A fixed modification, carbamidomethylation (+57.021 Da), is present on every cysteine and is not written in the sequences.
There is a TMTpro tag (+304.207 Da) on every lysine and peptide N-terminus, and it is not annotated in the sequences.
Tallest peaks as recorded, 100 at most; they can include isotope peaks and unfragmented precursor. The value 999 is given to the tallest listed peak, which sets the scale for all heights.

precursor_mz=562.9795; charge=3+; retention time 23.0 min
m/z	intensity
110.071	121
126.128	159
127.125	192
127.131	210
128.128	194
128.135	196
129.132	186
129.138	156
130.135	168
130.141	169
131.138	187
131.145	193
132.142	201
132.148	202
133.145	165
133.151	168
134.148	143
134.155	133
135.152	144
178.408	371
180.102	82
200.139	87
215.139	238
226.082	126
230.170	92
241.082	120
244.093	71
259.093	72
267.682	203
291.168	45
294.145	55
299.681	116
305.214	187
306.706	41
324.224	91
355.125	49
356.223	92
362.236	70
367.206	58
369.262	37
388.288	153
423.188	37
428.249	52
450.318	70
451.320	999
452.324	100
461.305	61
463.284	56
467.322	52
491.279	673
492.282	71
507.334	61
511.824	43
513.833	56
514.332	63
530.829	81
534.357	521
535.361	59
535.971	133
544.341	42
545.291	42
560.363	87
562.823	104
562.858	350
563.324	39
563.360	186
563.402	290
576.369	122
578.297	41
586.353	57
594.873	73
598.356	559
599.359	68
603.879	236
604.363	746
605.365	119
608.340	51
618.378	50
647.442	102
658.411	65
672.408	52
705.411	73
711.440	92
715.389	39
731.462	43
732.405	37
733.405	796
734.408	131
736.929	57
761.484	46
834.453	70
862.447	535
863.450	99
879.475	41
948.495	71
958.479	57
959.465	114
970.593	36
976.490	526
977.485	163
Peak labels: 451.320 -> y(1); 598.356 -> y(2); 299.681 -> y(2)^2; 711.440 -> y(3); 356.223 -> y(3)^2; 362.236 -> b(1); 491.279 -> b(2); 604.363 -> b(3); 733.405 -> b(4); 862.447 -> b(5); 976.490 -> b(6); 534.357 -> y(2)-64; 267.682 -> y(2)-64^2; 291.168 -> y(2)-17^2; 647.442 -> y(3)-64; 324.224 -> y(3)-64^2; 761.484 -> y(4)-64; 586.353 -> b(3)-18; 715.389 -> b(4)-18; 958.479 -> b(6)-18; 959.465 -> b(6)-17; 463.284 -> a(2); 576.369 -> a(3); 705.411 -> a(4); 834.453 -> a(5); 948.495 -> a(6); 226.082 -> internal EN-18; 241.082 -> internal EE-18; 244.093 -> internal EN; 259.093 -> internal EE; 305.214 -> whole tag; 126.128 -> tag reporter; 127.125 -> tag reporter; 127.131 -> tag reporter; 128.128 -> tag reporter; 128.135 -> tag reporter; 129.132 -> tag reporter; 129.138 -> tag reporter; 130.135 -> tag reporter; 130.141 -> tag reporter; 131.138 -> tag reporter; 131.145 -> tag reporter; 132.142 -> tag reporter; 132.148 -> tag reporter; 133.145 -> tag reporter; 133.151 -> tag reporter; 134.148 -> tag reporter; 134.155 -> tag reporter; 135.152 -> tag reporter; 452.324 -> y(1) M+1; 492.282 -> b(2) M+1; 535.361 -> y(2)-64 M+1; 599.359 -> y(2) M+1; 605.365 -> b(3) M+1; 734.408 -> b(4) M+1; 863.450 -> b(5) M+1; 977.485 -> b(6) M+1
Match: GEIEENLM(ox)K
Estimated confidence: 0.99
Mods: oxidation on M8; Calculated mass: 1685.9155 Da; Share of listed intensity explained: 74%; Bond coverage: 8 of 8; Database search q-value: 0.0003; Stretches of unproven order: none

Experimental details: Organism of origin: Homo sapiens. Recorded for this sample: strain: HCT116; material: cell lysate; extract: soluble fraction after 48-58 °C heat gradient; multiplexed treatments: water control, O-acetyl-ADP-ribose, ADP-ribose, nicotinamide, NAD, AMP (1 mM each). The protease here was trypsin. Recorded with HCD fragmentation (instrument: Orbitrap Fusion Lumos).